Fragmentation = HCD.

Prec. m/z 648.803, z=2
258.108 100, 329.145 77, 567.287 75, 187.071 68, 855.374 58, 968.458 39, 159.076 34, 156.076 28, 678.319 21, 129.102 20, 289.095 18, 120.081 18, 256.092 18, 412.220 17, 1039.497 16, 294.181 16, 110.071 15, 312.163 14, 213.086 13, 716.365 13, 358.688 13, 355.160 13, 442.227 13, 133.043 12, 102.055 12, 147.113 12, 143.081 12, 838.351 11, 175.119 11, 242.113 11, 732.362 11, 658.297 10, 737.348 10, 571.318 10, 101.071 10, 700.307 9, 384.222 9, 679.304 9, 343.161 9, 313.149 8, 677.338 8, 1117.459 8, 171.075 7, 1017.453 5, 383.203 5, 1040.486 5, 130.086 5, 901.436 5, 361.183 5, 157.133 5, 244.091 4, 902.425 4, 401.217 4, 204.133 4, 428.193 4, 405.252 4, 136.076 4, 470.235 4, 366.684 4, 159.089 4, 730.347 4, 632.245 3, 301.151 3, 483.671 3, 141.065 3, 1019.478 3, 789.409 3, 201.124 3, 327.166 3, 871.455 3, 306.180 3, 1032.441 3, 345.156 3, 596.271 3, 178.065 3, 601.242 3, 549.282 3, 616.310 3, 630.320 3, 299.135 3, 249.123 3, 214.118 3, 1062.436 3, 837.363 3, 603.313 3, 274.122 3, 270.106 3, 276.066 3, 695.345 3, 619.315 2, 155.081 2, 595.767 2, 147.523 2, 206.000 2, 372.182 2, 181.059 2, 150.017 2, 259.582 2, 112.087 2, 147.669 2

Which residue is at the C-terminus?
H = histidine.

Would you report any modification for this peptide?
Yes, the peptide carries carbamidomethylation on C6.

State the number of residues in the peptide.
It contains 13 residues.

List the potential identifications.
- DAAAIC(cam)QPSAGVH | very high

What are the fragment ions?
258.108 b3
329.145 b4
567.287 y6
187.071 b2
855.374 y8
968.458 y9
159.076 a2
156.076 y1
678.319 y7-NH3
289.095 int C(cam)Q
412.220 int PSAGV
1039.497 y10
110.071 immonium H
312.163 y3
442.227 b5
133.043 immonium C(cam)
143.081 int AA
838.351 y8-NH3
101.071 immonium Q
313.149 int QPS
677.338 y7-H2O
383.203 y4
428.193 y8^2+
470.235 y5
301.151 a4
345.156 int AIC(cam)
549.282 y6-H2O
214.118 int AAA
837.363 y8-H2O
274.122 int IC(cam)
695.345 y7